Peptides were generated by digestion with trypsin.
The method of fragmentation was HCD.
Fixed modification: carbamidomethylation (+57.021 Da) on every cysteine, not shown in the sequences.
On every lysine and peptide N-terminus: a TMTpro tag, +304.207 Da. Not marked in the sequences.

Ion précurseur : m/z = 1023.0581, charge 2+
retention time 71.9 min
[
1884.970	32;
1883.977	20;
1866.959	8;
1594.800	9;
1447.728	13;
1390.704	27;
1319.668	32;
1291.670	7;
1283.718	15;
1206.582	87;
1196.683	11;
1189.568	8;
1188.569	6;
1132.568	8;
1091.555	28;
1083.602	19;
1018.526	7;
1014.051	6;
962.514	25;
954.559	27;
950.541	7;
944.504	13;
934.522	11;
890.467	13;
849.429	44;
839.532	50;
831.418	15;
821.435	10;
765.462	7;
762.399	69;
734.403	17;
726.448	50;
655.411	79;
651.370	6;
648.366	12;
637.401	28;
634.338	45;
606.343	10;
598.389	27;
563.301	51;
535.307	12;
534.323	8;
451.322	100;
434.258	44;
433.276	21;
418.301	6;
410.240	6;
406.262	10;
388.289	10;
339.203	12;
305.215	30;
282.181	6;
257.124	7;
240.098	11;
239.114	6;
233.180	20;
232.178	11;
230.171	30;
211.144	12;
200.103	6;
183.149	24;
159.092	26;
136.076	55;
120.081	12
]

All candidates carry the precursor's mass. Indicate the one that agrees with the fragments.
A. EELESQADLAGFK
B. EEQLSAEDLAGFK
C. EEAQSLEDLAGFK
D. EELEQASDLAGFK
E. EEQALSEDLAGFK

Answer: C (EEAQSLEDLAGFK).

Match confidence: firm
Assigned peaks:
ion	m/z
immonium F	120.081
int AQ	200.103
intact tag	305.215
a1	406.262
b1	434.258
y1	451.322
a2	535.307
b2	563.301
y2	598.389
a3	606.343
b3	634.338
y3-H2O	637.401
y3	655.411
y4	726.448
a4	734.403
b4	762.399
a5	821.435
b5-H2O	831.418
y5	839.532
b5	849.429
a6	934.522
b6-H2O	944.504
y6	954.559
b6	962.514
prec-H2O^2+	1014.051
y7	1083.602
b7	1091.555
b8-H2O	1188.569
b8-H2O isotope	1189.568
y8	1196.683
b8	1206.582
y9	1283.718
a9	1291.670
b9	1319.668
b10	1390.704
b11	1447.728
b12	1594.800